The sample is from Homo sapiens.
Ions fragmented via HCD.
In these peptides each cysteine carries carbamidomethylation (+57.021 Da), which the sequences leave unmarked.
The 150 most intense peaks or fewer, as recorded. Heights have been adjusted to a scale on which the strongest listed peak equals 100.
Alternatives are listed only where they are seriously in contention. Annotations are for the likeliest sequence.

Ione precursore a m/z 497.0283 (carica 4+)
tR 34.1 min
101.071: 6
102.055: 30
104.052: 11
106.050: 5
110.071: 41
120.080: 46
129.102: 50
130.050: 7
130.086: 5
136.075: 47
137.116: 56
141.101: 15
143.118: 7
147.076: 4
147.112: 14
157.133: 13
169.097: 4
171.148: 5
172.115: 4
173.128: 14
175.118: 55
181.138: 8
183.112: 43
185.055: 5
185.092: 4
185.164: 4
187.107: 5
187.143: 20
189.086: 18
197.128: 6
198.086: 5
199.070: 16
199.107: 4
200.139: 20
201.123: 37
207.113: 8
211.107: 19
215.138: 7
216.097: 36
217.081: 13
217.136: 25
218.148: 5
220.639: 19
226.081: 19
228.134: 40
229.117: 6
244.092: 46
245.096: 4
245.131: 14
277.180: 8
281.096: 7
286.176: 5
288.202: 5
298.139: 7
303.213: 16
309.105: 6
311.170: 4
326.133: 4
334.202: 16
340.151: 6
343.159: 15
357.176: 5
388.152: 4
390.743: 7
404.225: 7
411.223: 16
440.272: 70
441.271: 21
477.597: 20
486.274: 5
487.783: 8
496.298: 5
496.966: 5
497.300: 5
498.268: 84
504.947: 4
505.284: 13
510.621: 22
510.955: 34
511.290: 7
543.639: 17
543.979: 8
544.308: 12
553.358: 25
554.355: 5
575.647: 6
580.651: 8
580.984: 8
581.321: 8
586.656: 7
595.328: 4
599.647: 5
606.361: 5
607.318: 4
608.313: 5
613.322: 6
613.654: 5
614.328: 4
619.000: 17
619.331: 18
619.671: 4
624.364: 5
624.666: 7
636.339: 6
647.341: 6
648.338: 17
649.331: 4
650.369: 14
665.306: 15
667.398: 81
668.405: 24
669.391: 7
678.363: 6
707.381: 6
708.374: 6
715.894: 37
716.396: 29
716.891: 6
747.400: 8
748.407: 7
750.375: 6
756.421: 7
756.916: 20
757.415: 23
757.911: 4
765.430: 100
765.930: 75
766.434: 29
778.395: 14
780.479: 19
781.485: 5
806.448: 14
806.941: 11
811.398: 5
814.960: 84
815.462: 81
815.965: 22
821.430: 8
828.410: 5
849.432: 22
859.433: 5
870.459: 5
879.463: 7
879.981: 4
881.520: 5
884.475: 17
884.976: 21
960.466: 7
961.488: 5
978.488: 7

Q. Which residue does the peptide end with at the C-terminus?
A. Arginine (R).

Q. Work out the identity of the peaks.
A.
175.118: y1
303.213: y2
440.272: y3
220.639: y3^2
553.358: y4
277.180: y4^2
667.398: y5
334.202: y5^2
780.479: y6
390.743: y6^2
881.520: y7
715.894: y11^2
477.597: y11^3
765.430: y12^2
510.621: y12^3
814.960: y13^2
543.639: y13^3
586.656: y14^3
624.666: y15^3
228.134: b2
357.176: b3
650.369: y5-17
707.381: y11-17^2
756.421: y12-18^2
756.916: y12-17^2
806.448: y13-17^2
211.107: b2-17
340.151: b3-17
200.139: a2
173.128: internal VT-28
183.112: internal VT-18
187.143: internal TI-28
197.128: internal TI-18
201.123: internal VT
215.138: internal TI
216.097: internal NE-28
226.081: internal NE-18
229.117: internal EV
244.092: internal NE
343.159: internal NEV
102.055: immonium E
110.071: immonium H
136.075: immonium Y
245.096: internal NE 13C
441.271: y3 13C
510.955: y12^3 13C
511.290: y12^3 13C2
543.979: y13^3 13C
668.405: y5 13C
716.396: y11^2 13C
757.415: y12-17^2 13C
757.911: y12-17^2 13C2
765.930: y12^2 13C
766.434: y12^2 13C2
781.485: y6 13C
815.462: y13^2 13C
815.965: y13^2 13C2

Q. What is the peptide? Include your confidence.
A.
1) INEVVTREYTINIHKR	0.99

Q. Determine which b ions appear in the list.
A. b2 and b3.

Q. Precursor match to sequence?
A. The computed m/z is 497.0286; the error is therefore -0.7 ppm.

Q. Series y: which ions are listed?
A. y1, y2, y3, y4, y5, y6, y7, y11, y12, y13, y14 and y15.